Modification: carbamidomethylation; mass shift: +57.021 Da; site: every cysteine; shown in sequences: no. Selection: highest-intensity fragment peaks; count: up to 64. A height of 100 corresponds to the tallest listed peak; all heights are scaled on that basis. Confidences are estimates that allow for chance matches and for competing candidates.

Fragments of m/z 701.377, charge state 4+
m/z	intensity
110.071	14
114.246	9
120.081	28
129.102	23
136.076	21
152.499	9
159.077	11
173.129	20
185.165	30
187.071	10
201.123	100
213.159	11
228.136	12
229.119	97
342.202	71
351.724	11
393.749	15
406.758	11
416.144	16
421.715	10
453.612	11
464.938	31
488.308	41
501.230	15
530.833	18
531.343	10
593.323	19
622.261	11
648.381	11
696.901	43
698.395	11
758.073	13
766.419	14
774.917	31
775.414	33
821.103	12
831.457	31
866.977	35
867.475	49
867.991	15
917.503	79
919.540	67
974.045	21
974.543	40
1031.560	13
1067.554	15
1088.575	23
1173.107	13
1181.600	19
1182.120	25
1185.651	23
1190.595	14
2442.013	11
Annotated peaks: 919.54 is y8, 1185.65 is y10 +HE, 593.32 is y10++, 774.92 is y13++ +SYL, 831.46 is y14++ +L, 866.98 is y15++ +A, 917.50 is y16++ +T, 974.05 is y17++ +L, 1031.56 is y18++ +D, 1088.58 is y19++ +N, 1181.60 is y21++ +GE, 821.10 is y22+++ +V, 229.12 is b2 +DI, 342.20 is b3 +L, 1173.11 is y21-NH3++, 1067.55 is b20-NH3++, 201.12 is a2, 159.08 is GE-CO internal, 185.17 is LV-CO internal, 187.07 is GE internal, 213.16 is LV internal, 416.14 is GEND internal, 110.07 is immonium H, 136.08 is immonium Y, 775.41 is y13++ 13C, 867.48 is y15++ 13C, 974.54 is y17++ 13C
Call: DILVGENDLTALSYLHEPAVLHNLR (prob. 0.99)
Formula: C125H200N34O39; Calculated mass: 2801.4712 Da; Matched intensity: 67%; Backbone bonds with an ion: 12 of 24; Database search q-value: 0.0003; Precursor neutral mass: 2801.479 Da; Termini: one end was not made by the enzyme; Order not fixed by the main ion series: D1-I2, G5-E6, S13-L15, H16-E17, P18-R25

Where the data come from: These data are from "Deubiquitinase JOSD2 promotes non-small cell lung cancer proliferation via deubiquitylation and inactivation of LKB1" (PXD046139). Sample: Homo sapiens. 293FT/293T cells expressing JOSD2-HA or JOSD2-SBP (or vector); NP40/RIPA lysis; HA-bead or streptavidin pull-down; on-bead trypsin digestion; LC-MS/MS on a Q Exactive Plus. Sample conditions: material: cell lysate affinity pull-down. The proteins underwent trypsin digestion. These are HCD spectra acquired on Q Exactive Plus.